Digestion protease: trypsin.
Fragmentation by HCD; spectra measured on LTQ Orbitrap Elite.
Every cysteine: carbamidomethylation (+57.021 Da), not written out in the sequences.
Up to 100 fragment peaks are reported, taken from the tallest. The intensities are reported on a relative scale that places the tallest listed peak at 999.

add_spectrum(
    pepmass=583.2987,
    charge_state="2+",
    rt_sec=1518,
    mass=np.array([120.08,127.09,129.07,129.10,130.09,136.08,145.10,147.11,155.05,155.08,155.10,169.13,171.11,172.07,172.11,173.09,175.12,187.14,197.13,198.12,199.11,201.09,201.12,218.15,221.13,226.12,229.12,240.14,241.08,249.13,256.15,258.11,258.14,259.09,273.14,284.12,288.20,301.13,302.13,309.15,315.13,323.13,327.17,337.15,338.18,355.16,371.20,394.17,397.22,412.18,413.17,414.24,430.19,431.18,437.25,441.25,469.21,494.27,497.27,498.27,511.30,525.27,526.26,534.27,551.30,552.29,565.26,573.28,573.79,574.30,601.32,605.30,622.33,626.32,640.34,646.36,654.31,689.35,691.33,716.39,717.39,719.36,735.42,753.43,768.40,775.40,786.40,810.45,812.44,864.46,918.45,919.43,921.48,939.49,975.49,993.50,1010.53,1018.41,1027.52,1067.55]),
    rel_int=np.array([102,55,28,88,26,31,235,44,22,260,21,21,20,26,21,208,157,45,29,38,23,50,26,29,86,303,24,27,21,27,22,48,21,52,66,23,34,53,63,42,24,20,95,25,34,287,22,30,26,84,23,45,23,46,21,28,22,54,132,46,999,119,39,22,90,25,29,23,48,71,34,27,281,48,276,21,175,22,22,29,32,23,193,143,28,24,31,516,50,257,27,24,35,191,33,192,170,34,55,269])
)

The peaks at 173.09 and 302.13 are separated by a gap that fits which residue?
The spacing of 129.04 matches glutamate (E), whose residue mass is 129.04.

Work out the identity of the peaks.
Imm-Y 136.08
a2 145.10
b2-18 155.08
b2 173.09
y1 175.12
b3-18 284.12
b3 302.13
y2 338.18
b4-18 413.17
b4 431.18
y3 437.25
y4-17 534.27
y4 551.30
p-18^2 574.30
y5-17 605.30
y5 622.33
y6 735.42
y7 864.46
y8-18 975.49
y8 993.50

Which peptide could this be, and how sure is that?
* TAEQ[+0.9840]LANVYR - almost certain

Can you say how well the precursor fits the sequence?
From the calculated m/z, 583.2960, an error of +4.6 ppm follows.

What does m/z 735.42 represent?
m/z 735.42 is labelled y6, which refers to the last 6 residues (LANVYR), charge 1+.

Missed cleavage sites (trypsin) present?
It has none.

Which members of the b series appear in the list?
b2, b3 and b4.